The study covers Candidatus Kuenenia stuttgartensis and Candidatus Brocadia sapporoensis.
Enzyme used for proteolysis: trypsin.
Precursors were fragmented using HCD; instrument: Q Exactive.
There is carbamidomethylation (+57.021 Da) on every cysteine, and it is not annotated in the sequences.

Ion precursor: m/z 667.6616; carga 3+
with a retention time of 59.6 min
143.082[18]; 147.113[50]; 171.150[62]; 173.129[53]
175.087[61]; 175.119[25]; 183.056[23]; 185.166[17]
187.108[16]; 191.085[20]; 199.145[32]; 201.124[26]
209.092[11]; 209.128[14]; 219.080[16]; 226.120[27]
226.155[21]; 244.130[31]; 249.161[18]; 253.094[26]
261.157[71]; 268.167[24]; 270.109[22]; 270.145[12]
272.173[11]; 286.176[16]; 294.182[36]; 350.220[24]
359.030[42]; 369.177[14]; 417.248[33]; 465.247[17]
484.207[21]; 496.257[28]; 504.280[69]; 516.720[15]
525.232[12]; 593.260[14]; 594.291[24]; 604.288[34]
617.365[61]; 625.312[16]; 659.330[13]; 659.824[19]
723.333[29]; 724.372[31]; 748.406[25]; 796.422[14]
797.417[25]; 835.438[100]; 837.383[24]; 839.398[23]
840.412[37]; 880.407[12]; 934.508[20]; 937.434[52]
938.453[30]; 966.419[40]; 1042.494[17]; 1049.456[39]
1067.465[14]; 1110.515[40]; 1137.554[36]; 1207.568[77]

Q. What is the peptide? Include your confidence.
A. LVHDEENETVSMLSGVNK (prob. 99%)

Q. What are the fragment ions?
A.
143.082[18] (unknown); 147.113[50] (y1); 171.150[62] (unknown); 173.129[53] (unknown)
175.087[61] (unknown); 175.119[25] (unknown); 183.056[23] (unknown); 185.166[17] (a2)
187.108[16] (unknown); 191.085[20] (unknown); 199.145[32] (unknown); 201.124[26] (unknown)
209.092[11] (unknown); 209.128[14] (y4++); 219.080[16] (unknown); 226.120[27] (unknown)
226.155[21] (unknown); 244.130[31] (y2-NH3); 249.161[18] (unknown); 253.094[26] (unknown)
261.157[71] (y2); 268.167[24] (unknown); 270.109[22] (unknown); 270.145[12] (unknown)
272.173[11] (unknown); 286.176[16] (unknown); 294.182[36] (unknown); 350.220[24] (b3)
359.030[42] (unknown); 369.177[14] (unknown); 417.248[33] (y4); 465.247[17] (b4)
484.207[21] (unknown); 496.257[28] (unknown); 504.280[69] (y5); 516.720[15] (unknown)
525.232[12] (b9-H2O++); 593.260[14] (unknown); 594.291[24] (b5); 604.288[34] (unknown)
617.365[61] (y6); 625.312[16] (unknown); 659.330[13] (unknown); 659.824[19] (unknown)
723.333[29] (b6); 724.372[31] (unknown); 748.406[25] (y7); 796.422[14] (unknown)
797.417[25] (unknown); 835.438[100] (y8); 837.383[24] (b7); 839.398[23] (unknown)
840.412[37] (unknown); 880.407[12] (unknown); 934.508[20] (y9); 937.434[52] (unknown)
938.453[30] (unknown); 966.419[40] (b8); 1042.494[17] (unknown); 1049.456[39] (b9-H2O)
1067.465[14] (b9); 1110.515[40] (unknown); 1137.554[36] (unknown); 1207.568[77] (unknown)